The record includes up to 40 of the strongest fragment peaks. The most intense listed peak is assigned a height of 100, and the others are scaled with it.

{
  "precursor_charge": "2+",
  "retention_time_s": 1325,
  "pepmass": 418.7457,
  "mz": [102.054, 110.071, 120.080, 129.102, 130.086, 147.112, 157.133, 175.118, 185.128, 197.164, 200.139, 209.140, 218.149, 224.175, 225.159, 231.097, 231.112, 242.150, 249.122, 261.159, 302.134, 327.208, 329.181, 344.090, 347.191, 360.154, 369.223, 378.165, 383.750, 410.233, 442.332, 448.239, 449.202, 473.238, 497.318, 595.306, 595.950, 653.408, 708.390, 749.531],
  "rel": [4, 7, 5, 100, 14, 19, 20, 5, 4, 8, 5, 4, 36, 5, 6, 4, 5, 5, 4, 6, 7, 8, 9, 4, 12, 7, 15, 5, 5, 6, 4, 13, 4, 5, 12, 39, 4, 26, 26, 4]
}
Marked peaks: imm(E) = 102.054; imm(F) = 120.080; y1-H2O = 129.102; y1-NH3 = 130.086; y1 = 147.112; y2-H2O = 200.139; y2 = 218.149; b2-H2O = 224.175; b2-NH3 = 225.159; internal TEA = 302.134; y3-H2O = 329.181; y3 = 347.191; internal FTE-H2O = 360.154; internal FTE = 378.165; precursor-NH3^2+ = 410.233; y4 = 448.239; internal FTEA = 449.202; y5 = 595.306; y6 = 708.390
Likeliest peptide: KLFTEAK - very strong
Modified residues: none; Monoisotopic mass: 835.4804 Da; Error: -4.2 ppm; Explained intensity: 67%; Source protein: histidine kinase (Fjoh_1442, A5FJY9); Precursor neutral mass: 835.477 Da; Order taken from the database: none

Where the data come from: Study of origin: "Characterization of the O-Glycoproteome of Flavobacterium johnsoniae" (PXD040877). Taxonomy: Flavobacterium johnsoniae UW101. Recorded for this sample: strain: UW101; extract: SDS-PAGE gel bands, trypsin digest. Peptides were produced with trypsin as the protease. These spectra were measured on Orbitrap Fusion Lumos.